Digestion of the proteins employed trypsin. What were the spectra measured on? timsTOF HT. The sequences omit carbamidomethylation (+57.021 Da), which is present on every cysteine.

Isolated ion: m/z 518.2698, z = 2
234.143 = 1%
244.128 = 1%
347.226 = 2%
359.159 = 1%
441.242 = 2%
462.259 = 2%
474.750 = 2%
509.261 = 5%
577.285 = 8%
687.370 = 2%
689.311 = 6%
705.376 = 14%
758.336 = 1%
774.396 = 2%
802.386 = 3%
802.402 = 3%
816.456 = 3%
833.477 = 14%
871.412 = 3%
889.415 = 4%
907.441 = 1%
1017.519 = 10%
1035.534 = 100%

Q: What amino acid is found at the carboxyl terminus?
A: It is lysine (K).

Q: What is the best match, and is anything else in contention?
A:
* SDKKDDLSK: 0.99

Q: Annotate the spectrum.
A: {"y2": 234.143, "y3": 347.226, "b4-H2O": 441.242, "y4": 462.259, "y8^2": 474.750, "precursor-H2O^2": 509.261, "y5": 577.285, "y6-H2O": 687.370, "b6": 689.311, "y6": 705.376, "a7": 774.396, "b7": 802.402, "y7-NH3": 816.456, "y7": 833.477, "b8-H2O": 871.412, "b8": 889.415, "precursor": 1035.534}

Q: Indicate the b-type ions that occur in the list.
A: b6, b7 and b8.

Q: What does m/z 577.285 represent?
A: The signal at m/z 577.285 corresponds to y5, namely the last 5 residues (DDLSK), charge 1+.

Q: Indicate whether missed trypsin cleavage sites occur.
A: Yes: after K3 and K4 (2 in all).